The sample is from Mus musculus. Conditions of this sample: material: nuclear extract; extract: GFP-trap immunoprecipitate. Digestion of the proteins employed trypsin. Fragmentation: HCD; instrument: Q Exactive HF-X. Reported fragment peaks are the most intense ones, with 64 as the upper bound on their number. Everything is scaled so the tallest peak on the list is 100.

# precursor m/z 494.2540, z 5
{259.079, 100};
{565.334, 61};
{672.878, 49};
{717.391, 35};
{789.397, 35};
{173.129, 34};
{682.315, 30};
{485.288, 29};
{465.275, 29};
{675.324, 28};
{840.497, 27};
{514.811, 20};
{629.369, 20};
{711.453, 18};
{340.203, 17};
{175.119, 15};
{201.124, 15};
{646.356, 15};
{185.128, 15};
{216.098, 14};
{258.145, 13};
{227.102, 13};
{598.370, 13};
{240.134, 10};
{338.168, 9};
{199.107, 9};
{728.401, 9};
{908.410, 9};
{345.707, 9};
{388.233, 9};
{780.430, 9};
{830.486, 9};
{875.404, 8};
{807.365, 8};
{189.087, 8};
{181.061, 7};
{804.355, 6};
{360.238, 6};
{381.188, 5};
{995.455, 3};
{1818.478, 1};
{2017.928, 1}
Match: TSSRYSPESQSQTVLHPRPGPR (confident)
PTMs: none
Monoisotopic mass: 2466.2364 Da
Matched intensity: 51%
Protein's organism: Mus musculus
Observed mass: 2466.234 Da
Identified fragments:
{259.079, 100} "?";
{565.334, 61} "y_10^2";
{672.878, 49} "y_12^2";
{717.391, 35} "?";
{789.397, 35} "y_21^3";
{173.129, 34} "int(TV-CO)";
{682.315, 30} "b_6";
{485.288, 29} "?";
{465.275, 29} "y_8^2";
{675.324, 28} "?";
{840.497, 27} "?";
{514.811, 20} "y_9^2";
{629.369, 20} "y_11^2";
{711.453, 18} "?";
{340.203, 17} "y_6^2";
{175.119, 15} "y_1";
{201.124, 15} "int(TV)";
{646.356, 15} "?";
{185.128, 15} "?";
{216.098, 14} "int(SQ)";
{258.145, 13} "?";
{227.102, 13} "int(PE)";
{598.370, 13} "?";
{240.134, 10} "?";
{338.168, 9} "?";
{199.107, 9} "int(PE-CO)";
{728.401, 9} "y_13-NH3^2";
{908.410, 9} "b_8";
{345.707, 9} "?";
{388.233, 9} "?";
{780.430, 9} "y_14^2";
{830.486, 9} "?";
{875.404, 8} "?";
{807.365, 8} "?";
{189.087, 8} "b_2";
{181.061, 7} "?";
{804.355, 6} "?";
{360.238, 6} "?";
{381.188, 5} "?";
{995.455, 3} "?";
{1818.478, 1} "?";
{2017.928, 1} "?"